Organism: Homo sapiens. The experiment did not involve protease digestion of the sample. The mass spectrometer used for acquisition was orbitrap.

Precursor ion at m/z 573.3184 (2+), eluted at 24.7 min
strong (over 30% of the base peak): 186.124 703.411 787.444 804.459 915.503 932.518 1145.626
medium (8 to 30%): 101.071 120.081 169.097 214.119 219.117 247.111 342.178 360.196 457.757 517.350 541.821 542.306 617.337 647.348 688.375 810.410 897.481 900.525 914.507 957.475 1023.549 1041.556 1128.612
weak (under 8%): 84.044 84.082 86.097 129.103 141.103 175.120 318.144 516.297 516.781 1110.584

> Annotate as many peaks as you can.
* 517.350 = y(4)
* 703.411 = y(6) +GE
* 804.459 = y(7) +T
* 932.518 = y(8) +Q
* 516.297 = y(9) 2+ +V
* 214.119 = b(2) +NV
* 342.178 = b(3) +Q
* 129.103 = y(1)-H2O
* 914.507 = y(8)-H2O
* 457.757 = y(8)-H2O 2+
* 186.124 = a(2)
* 1145.626 = prec
* 84.044 = E-H2O immonium
* 84.082 = K-NH3 immonium
* 86.097 = L/I immonium
* 101.071 = Q immonium

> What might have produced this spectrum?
{"NVQTGELRTK": "99%"}

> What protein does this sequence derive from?
WD repeat-containing protein 26 (WDR26, Q9H7D7), residues 431 to 440.

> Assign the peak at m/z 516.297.
What appears at m/z 516.297 is y(9) 2+, namely the last 9 residues (VQTGELRTK), charge 2+.

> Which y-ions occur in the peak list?
y4, y6, y7, y8 and y9.